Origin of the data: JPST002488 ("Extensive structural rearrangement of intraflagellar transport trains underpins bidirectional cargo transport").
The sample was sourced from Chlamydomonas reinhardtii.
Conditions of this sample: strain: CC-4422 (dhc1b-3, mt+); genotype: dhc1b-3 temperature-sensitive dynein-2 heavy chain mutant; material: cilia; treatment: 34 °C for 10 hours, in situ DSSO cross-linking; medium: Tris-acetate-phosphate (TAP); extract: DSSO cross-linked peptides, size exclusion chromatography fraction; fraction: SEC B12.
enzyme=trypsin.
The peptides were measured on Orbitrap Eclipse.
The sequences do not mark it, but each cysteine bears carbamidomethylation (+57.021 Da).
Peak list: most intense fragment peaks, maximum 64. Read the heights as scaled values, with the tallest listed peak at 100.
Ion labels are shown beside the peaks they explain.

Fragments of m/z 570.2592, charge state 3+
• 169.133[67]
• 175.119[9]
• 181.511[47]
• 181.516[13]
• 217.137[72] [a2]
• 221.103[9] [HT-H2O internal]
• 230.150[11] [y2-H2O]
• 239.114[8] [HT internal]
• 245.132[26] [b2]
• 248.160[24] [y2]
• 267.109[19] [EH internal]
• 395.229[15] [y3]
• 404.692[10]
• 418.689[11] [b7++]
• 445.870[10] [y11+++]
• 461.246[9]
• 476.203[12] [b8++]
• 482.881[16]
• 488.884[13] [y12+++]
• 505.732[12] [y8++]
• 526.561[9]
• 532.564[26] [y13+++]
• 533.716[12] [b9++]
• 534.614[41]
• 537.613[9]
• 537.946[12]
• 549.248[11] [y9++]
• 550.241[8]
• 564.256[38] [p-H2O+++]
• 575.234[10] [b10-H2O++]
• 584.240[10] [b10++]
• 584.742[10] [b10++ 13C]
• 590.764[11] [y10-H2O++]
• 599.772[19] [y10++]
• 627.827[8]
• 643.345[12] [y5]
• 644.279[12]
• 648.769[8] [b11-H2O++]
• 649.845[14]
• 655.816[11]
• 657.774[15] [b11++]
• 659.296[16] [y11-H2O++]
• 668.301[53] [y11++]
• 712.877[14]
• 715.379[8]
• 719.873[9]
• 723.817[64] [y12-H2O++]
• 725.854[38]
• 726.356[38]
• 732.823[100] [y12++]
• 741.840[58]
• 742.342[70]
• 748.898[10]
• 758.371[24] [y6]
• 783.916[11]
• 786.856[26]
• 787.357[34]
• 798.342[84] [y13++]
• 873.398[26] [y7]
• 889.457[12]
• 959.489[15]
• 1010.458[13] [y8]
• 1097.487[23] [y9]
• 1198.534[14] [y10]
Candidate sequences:
1. LMEHTSHDDTFFTK 99%
Modified residues: none; Chemical formula: C75H109N19O25S; Precursor mass error: -0.3 ppm; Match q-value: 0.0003; Protein's organism: Chlamydomonas reinhardtii